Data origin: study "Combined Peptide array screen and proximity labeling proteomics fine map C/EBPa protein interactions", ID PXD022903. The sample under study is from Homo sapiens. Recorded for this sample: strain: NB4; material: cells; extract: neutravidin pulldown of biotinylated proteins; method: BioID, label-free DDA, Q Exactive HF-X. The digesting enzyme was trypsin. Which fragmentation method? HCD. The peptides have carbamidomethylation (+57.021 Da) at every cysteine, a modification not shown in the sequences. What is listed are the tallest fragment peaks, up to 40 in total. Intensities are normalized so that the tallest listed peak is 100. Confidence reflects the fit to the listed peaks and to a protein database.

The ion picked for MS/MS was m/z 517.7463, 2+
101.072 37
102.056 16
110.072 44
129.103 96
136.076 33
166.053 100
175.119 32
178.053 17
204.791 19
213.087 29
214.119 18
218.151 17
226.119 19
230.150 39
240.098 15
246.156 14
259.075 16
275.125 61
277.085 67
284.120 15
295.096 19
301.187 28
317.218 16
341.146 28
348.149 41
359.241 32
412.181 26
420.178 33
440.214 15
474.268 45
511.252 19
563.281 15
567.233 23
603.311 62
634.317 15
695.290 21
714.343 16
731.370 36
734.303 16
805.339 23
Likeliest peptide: TKAPQDVEM[Oxidation] (confidence 98%)
Modified residues: oxidation on M9; Theoretical neutral mass: 1033.4750 Da; Bond coverage: 4 of 8; Protein: Uncharacterized protein C11orf98 (C11orf98, E9PRG8); Residues: 108-116; Protein's organism: Homo sapiens; Observed mass: 1033.478 Da; Termini: one end was not made by the enzyme; Order not shown by the fragments: T1-K2, P4-V7
Explained peaks: 101.072 = Q immonium; 102.056 = E immonium; 166.053 = y1; 230.150 = b2; 277.085 = y2-H2O; 295.096 = y2; 301.187 = b3; 341.146 = internal PQD; 412.181 = internal APQD; 440.214 = internal PQDV; 734.303 = y6; 805.339 = y7